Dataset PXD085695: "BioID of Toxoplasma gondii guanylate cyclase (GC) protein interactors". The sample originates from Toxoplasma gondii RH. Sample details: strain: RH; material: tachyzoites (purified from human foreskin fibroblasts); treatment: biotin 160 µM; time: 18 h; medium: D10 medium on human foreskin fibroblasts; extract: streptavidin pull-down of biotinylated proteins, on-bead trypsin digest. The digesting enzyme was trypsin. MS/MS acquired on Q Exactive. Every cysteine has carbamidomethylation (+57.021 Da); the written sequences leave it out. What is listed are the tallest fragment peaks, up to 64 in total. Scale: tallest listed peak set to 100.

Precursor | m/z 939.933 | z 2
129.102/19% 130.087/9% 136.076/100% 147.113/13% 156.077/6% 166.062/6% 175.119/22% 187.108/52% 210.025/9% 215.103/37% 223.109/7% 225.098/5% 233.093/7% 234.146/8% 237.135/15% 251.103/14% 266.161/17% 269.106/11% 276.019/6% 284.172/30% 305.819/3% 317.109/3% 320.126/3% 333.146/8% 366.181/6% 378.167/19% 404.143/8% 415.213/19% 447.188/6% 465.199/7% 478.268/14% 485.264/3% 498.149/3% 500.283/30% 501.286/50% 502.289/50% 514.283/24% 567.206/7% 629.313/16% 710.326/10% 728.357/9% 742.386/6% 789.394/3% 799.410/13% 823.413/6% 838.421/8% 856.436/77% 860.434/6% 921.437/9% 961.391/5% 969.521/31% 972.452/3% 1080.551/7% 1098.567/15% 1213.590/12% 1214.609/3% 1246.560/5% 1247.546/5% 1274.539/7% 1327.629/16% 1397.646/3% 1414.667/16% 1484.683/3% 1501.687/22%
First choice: DVYSSNDEIGGIDVMHK
Estimated confidence: firm, 99%
Close rivals: none close
Mods: none
Elemental formula: C79H123N21O30S
Intensity explained: 67%
Backbone bonds with an ion: 15 of 16
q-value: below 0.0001
From protein: Acetyl-coA carboxylase (BN1205_071180, V4YZX5)
Protein positions: 2890-2906
Neutral mass: 1877.851 Da
Peaks accounted for:
y(1)	147.113
y(2)	284.172
y(3)	415.213
y(4)	514.283
y(5)	629.313
y(6)	742.386
y(7)	799.410
y(8)	856.436
y(9)	969.521
y(9)++	485.264
y(10)	1098.567
y(11)	1213.590
y(12)	1327.629
y(13)	1414.667
y(14)	1501.687
b(2)	215.103
b(3)	378.167
b(4)	465.199
y(1)-H2O	129.102
y(1)-NH3	130.087
y(2)-H2O	266.161
y(8)-H2O	838.421
y(10)-H2O	1080.551
y(13)-NH3	1397.646
y(14)-NH3	1484.683
b(4)-H2O	447.188
a(2)	187.108
internal-YS-CO	223.109
internal-YS-H2O	233.093
internal-YS	251.103
internal-MH	269.106
internal-SND	317.109
internal-SSND	404.143
imm Y	136.076